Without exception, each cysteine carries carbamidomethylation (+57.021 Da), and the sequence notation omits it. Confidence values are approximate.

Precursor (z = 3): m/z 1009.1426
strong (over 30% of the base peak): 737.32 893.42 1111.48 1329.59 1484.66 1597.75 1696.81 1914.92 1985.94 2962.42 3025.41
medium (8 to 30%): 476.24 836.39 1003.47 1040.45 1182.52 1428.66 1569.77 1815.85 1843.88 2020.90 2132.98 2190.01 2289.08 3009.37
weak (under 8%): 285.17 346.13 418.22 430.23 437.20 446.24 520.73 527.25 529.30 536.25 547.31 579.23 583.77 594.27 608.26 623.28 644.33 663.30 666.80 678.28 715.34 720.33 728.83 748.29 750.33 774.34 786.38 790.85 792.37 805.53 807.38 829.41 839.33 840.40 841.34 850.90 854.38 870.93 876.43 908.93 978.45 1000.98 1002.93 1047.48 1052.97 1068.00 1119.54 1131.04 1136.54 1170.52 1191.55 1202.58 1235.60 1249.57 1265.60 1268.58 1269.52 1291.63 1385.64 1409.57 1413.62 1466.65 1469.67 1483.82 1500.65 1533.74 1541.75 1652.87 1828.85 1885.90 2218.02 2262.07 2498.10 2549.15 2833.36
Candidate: SKDVVDYSEENFAIVFAAM[+15.9949]GVNM[+15.9949]ETAR
Posterior probability: 0.99
Close rivals: none close
Modifications: oxidation on M19 and oxidation on M23; Molecular formula: C130H201N33O46S2; Theoretical neutral mass: 3024.3845 Da; Precursor error: +7.1 ppm; Matched intensity: 73%; Bonds covered: 17 of 26; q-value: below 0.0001; Observed mass: 3024.406 Da
Annotation: 430.23 = b4, 446.24 = NFAI internal, 476.24 = y4, 520.73 = y9++, 529.30 = b5, 623.28 = y5, 644.33 = b6, 737.32 = y6, 790.85 = b14-NH3++, 807.38 = b7, 829.41 = y8-CH4SO, 836.39 = y7, 840.40 = b15-NH3++, 893.42 = y8, 1003.47 = precursor-NH3+++, 1040.45 = y9, 1047.48 = y10-CH4SO, 1111.48 = y10, 1136.54 = b21-NH3++, 1182.52 = y11, 1191.55 = y21++, 1265.60 = y12-CH4SO, 1329.59 = y12, 1413.62 = b12, 1428.66 = y13, 1466.65 = b13-H2O, 1469.67 = y26++, 1484.66 = b13, 1541.75 = y14, 1597.75 = b14, 1696.81 = b15, 1843.88 = b16, 1914.92 = b17, 1985.94 = b18, 2132.98 = b19, 2190.01 = b20, 2289.08 = b21, 3025.41 = precursor

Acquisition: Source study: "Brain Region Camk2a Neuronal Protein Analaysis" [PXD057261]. The sample under study is from Mus musculus. Recorded for this sample: extract: BONCAT-labelled protein enrichment (DBCO beads). Digestion enzyme: trypsin. What were the spectra measured on? timsTOF Pro.